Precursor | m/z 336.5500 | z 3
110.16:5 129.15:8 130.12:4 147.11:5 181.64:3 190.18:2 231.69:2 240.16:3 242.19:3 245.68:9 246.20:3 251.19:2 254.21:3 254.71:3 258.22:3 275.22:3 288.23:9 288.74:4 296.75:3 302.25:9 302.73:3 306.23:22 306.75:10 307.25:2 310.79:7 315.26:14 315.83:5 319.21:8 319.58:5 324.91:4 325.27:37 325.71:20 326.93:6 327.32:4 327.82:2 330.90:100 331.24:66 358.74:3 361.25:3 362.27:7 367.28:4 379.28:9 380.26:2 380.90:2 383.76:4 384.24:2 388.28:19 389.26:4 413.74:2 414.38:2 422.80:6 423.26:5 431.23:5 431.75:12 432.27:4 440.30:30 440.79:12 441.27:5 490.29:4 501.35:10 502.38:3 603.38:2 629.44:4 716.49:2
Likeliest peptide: KLHQLLQK - 99%
Mods: none; Elemental formula: C46H82N14O11; Theoretical neutral mass: 1006.6287 Da; Precursor error: -0.6 ppm; Explained intensity: 40%; Taxon: Bifidobacterium longum; Precursor neutral mass: 1006.628 Da
Annotated peaks: 147.11 [y1]; 275.22 [y2]; 388.28 [y3]; 501.35 [y4]; 629.44 [y5]; 315.26 [y5^2+]; 383.76 [y6^2+]; 440.30 [y7^2+]; 242.19 [b2]; 379.28 [b3]; 361.25 [b3-H2O]; 431.75 [b7^2+ or y7-NH3^2+]; 330.90 [parent-H2O^3+]; 110.16 [immonium H]; 380.26 [b3 13C]; 389.26 [y3 13C]; 502.38 [y4 13C]

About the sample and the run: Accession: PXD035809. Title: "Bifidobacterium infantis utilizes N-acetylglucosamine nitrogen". Species listed for the study: Bifidobacterium longum subsp. infantis and Bifidobacterium longum subsp. infantis ATCC 15697 = JCM 1222 = DSM 20088. Sample details: strain: ATCC 15697 (UMA 272); material: cells; medium: modified MRS with L-cysteine 0.03% only; time: mid-exponential phase. Protein digestion was performed with trypsin. For these measurements the instrument was Orbitrap Fusion. Low-resolution MS/MS; allow 0.5 m/z on fragment masses.